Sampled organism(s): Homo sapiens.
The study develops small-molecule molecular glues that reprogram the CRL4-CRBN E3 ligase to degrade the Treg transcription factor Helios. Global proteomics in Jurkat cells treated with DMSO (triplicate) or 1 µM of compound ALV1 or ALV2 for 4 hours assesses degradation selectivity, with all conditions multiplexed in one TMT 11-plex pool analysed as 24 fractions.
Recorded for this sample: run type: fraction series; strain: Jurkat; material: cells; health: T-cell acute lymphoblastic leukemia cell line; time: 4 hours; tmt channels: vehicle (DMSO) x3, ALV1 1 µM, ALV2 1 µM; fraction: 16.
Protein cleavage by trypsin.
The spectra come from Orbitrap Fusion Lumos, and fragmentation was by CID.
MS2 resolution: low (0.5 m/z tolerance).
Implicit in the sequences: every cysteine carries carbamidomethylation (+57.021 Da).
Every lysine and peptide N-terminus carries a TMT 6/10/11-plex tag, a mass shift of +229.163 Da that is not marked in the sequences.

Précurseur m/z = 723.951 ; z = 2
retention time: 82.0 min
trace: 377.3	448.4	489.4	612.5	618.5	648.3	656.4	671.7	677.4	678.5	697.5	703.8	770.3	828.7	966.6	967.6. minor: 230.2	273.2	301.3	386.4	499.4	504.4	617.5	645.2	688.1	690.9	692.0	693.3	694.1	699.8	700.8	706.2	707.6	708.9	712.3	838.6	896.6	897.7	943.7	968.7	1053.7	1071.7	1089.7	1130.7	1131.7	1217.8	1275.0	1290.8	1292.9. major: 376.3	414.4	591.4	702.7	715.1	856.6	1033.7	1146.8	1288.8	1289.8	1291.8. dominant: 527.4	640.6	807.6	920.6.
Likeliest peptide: ALLISESQK, 0.99
Modifications: only the fixed ones | Monoisotopic mass: 1445.8859 Da | Cleavages seen: 7 of 8 | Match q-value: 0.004 | From protein: Zinc finger protein 346 (ZNF346, Q9UL40) | Protein's organism: Homo sapiens | Precursor neutral mass: 1445.887 Da | Specificity: one end was not made by the enzyme | Residues the ladder does not order: S5-E6
Peak assignments: {"a1": 273.2, "b1": 301.3, "y1": 376.3, "y1 isotope": 377.3, "a2": 386.4, "b2": 414.4, "a3": 499.4, "y2": 504.4, "b3": 527.4, "y3": 591.4, "a4": 612.5, "b4": 640.6, "parent-H2O++": 715.1, "y5": 807.6, "a6": 828.7, "b6-H2O": 838.6, "b6": 856.6, "y6": 920.6, "b7": 943.7, "y7": 1033.7, "b8-H2O": 1053.7, "b8": 1071.7, "y8": 1146.8}